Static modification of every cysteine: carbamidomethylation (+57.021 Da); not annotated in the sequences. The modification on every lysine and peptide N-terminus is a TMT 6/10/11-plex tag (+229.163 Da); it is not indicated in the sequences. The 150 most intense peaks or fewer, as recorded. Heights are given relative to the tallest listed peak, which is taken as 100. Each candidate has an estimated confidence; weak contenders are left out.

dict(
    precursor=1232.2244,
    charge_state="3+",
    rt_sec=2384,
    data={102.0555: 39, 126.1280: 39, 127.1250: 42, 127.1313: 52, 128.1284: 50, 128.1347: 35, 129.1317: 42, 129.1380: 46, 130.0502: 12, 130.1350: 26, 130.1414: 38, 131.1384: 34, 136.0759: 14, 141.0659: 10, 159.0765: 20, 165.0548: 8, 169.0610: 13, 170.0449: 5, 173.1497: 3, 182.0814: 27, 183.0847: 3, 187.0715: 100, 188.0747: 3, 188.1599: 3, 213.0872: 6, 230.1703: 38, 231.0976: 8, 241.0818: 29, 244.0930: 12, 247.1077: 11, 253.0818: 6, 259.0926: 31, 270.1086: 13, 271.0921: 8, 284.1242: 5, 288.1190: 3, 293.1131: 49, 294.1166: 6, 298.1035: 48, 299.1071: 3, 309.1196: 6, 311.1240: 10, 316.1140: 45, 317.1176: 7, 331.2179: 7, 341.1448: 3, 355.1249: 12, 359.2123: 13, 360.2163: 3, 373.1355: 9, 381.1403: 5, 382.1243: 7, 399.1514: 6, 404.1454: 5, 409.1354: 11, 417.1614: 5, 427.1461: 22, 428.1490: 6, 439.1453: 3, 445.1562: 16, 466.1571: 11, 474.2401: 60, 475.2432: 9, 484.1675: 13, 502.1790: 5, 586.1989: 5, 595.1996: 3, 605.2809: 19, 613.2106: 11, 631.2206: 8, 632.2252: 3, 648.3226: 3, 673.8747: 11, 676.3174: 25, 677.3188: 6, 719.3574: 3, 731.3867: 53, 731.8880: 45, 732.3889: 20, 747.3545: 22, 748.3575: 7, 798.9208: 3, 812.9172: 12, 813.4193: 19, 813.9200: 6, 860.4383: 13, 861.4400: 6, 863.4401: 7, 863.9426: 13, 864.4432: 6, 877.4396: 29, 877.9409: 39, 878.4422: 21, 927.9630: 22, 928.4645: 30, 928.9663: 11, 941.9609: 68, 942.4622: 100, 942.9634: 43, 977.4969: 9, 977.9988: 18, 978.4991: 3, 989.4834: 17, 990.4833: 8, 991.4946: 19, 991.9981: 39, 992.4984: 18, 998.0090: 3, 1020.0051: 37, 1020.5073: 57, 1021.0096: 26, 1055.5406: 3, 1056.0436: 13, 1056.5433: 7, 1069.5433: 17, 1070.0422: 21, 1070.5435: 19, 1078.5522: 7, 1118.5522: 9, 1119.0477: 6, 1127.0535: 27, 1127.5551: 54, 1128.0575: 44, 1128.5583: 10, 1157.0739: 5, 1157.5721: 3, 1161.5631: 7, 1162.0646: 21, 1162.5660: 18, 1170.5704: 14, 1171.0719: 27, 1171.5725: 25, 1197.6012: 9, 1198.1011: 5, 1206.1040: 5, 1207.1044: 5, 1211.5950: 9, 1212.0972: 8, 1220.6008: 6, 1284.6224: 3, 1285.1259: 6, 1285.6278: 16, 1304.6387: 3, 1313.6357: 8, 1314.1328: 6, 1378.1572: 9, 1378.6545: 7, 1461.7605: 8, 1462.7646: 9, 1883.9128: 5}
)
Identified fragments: imm E (102.0555) | tag reporter (126.1280) | tag reporter (127.1250) | tag reporter (127.1313) | tag reporter (128.1284) | tag reporter (128.1347) | tag reporter (129.1317) | tag reporter (129.1380) | tag reporter (130.1350) | tag reporter (130.1414) | tag reporter (131.1384) | imm Y (136.0759) | y(1) (182.0814) | y(1) 13C (183.0847) | whole tag (230.1703) | int GEG (244.0930) | y(2)-H2O (293.1131) | y(2)-H2O 13C (294.1166) | int EGE-H2O (298.1035) | int EGE-H2O 13C (299.1071) | y(2) (311.1240) | int EGE (316.1140) | int EGE 13C (317.1176) | a(1) (331.2179) | b(1) (359.2123) | b(1) 13C (360.2163) | int EGEG (373.1355) | int EGEE (445.1562) | b(2) (474.2401) | b(2) 13C (475.2432) | b(3) (605.2809) | a(4) (648.3226) | b(8) 2+ (673.8747) | b(4) (676.3174) | b(4) 13C (677.3188) | a(5) (719.3574) | b(9) 2+ (731.3867) | b(9) 2+ 13C (731.8880) | b(9) 2+ 13C2 (732.3889) | b(5) (747.3545) | b(5) 13C (748.3575) | b(10) 2+ (812.9172) | b(10) 2+ 13C (813.4193) | b(10) 2+ 13C2 (813.9200) | b(6) (860.4383) | b(6) 13C (861.4400) | b(11) 2+ (877.4396) | b(11) 2+ 13C (877.9409) | b(11) 2+ 13C2 (878.4422) | b(12) 2+ (941.9609) | b(12) 2+ 13C (942.4622) | b(12) 2+ 13C2 (942.9634) | b(7) (989.4834) | b(7) 13C (990.4833) | b(13) 2+ (991.4946) | b(13) 2+ 13C (991.9981) | b(13) 2+ 13C2 (992.4984) | b(14) 2+ (1020.0051) | b(14) 2+ 13C (1020.5073) | b(14) 2+ 13C2 (1021.0096) | b(15) 2+ (1069.5433) | b(15) 2+ 13C (1070.0422) | b(15) 2+ 13C2 (1070.5435) | b(16) 2+ (1127.0535) | b(16) 2+ 13C (1127.5551) | b(16) 2+ 13C2 (1128.0575) | b(16) 2+ 13C3 (1128.5583) | b(17)-H2O 2+ (1161.5631) | b(17)-NH3 2+ (1162.0646) | b(17)-NH3 2+ 13C (1162.5660) | b(17) 2+ (1170.5704) | b(17) 2+ 13C (1171.0719) | b(17) 2+ 13C2 (1171.5725) | b(18)-NH3 2+ (1211.5950) | b(18)-NH3 2+ 13C (1212.0972) | b(19) 2+ (1284.6224) | b(19) 2+ 13C (1285.1259) | b(19) 2+ 13C2 (1285.6278) | b(9) (1461.7605) | b(9) 13C (1462.7646)
Top hit: EDMAALEKDYEEVGVDSVEGEGEEEGEEY [very strong]
Theoretical neutral mass: 3693.6293 Da | Mass error: +6.0 ppm | Measured neutral mass: 3693.651 Da | Residues the ladder does not order: V18-E19, G20-E27

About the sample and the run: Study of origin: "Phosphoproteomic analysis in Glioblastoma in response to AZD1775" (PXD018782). The sample derives from Homo sapiens. Enzyme used for proteolysis: trypsin. Ions fragmented via HCD.